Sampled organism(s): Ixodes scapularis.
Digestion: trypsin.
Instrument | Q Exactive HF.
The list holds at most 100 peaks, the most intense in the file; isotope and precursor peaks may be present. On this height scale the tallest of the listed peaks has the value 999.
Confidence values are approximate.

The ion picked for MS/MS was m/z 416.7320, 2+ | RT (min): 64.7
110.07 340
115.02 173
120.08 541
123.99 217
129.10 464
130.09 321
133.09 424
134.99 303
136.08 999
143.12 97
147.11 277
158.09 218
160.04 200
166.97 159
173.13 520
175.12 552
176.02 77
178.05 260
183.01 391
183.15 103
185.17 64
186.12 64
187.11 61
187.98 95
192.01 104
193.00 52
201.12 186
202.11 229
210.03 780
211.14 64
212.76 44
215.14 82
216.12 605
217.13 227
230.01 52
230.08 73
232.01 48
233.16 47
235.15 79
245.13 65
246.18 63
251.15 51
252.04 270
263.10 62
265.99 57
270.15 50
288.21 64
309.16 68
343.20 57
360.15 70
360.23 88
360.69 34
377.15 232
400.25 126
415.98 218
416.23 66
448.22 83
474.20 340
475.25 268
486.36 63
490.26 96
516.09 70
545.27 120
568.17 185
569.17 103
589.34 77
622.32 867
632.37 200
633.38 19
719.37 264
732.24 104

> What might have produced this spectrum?
LPFDNVK (0.99)

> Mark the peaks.
147.11,y1
246.18,y2
360.23,y3
475.25,y4
622.32,y5
719.37,y6
211.14,b2
129.10,y1-H2O
130.09,y1-NH3
343.20,y3-NH3
183.15,a2
377.15,int(FDN)
474.20,int(PFDN)
120.08,Imm-F

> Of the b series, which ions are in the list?
b2.

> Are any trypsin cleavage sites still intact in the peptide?
No missed sites.